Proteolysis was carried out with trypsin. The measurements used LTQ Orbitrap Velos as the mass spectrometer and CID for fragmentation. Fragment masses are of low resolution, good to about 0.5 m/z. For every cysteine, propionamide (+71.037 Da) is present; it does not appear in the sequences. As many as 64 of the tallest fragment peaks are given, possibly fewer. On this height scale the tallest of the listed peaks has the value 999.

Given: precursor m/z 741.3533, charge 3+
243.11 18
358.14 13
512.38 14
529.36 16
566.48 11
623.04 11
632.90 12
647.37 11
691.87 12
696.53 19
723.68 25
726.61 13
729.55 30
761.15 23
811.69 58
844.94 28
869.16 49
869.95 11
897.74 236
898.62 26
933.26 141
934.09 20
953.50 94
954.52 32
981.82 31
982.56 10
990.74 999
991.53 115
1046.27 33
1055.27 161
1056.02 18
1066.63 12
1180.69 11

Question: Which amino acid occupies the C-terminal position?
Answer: Arginine, written R.

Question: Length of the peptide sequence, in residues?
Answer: Number of residues: 19.

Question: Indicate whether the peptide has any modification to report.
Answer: Modifications to report: none.

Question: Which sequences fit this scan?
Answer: IEDAGDTEFLSGQQVDRWR
Match confidence: 99%

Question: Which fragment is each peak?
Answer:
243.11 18 unassigned
358.14 13 unassigned
512.38 14 unassigned
529.36 16 unassigned
566.48 11 unassigned
623.04 11 unassigned
632.90 12 unassigned
647.37 11 unassigned
691.87 12 unassigned
696.53 19 unassigned
723.68 25 unassigned
726.61 13 unassigned
729.55 30 unassigned
761.15 23 y12++
811.69 58 y13++
844.94 28 unassigned
869.16 49 y14++
869.95 11 unassigned
897.74 236 y15++
898.62 26 unassigned
933.26 141 y16++
934.09 20 unassigned
953.50 94 unassigned
954.52 32 unassigned
981.82 31 unassigned
982.56 10 unassigned
990.74 999 y17++
991.53 115 unassigned
1046.27 33 y18-H2O++
1055.27 161 y18++
1056.02 18 unassigned
1066.63 12 unassigned
1180.69 11 unassigned

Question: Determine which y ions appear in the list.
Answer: y12, y13, y14, y15, y16, y17 and y18.